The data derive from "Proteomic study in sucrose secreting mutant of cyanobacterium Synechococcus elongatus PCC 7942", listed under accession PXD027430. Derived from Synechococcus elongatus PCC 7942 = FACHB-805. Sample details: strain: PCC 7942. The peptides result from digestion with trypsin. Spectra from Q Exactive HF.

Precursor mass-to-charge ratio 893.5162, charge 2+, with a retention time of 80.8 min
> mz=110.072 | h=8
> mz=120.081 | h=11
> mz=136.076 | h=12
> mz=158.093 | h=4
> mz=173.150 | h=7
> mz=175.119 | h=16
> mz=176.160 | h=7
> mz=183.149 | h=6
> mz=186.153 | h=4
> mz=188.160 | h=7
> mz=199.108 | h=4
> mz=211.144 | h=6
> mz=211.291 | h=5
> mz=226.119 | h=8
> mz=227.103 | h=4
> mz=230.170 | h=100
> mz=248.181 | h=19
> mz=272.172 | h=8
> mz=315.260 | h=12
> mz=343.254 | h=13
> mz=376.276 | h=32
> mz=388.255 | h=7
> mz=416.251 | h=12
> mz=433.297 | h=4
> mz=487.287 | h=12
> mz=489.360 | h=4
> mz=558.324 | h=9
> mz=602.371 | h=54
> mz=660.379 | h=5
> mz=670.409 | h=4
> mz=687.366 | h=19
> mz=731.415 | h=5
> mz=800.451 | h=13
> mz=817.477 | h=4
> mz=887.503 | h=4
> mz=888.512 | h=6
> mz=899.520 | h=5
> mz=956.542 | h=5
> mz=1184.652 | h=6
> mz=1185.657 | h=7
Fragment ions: y1 at 376.276, y3 at 602.371, y6 at 887.503, b1 at 416.251, b2 at 487.287, b3 at 558.324, b4 at 687.366, b5 at 800.451, b6 at 899.520, b7 at 956.542, b9 at 1184.652, a1 at 388.255, cleaved tag at 230.170, b9 iso1 at 1185.657
Peptide call: [TMT6plex]-WAAELVGLDPEK[TMT6plex]
Match confidence: 0.90
Mods: a TMT 6/10/11-plex tag on the N-terminus and a TMT 6/10/11-plex tag on K12
Elemental formula: C77[13C]8H134N16[15N]2O23
Calculated mass: 1785.0078 Da
Error: +5.6 ppm
Matched intensity: 59%
Bond coverage: 9 of 11
Organism: Synechococcus elongatus
Observed mass: 1785.018 Da
Stretches of unproven order: L8-D9, P10-E11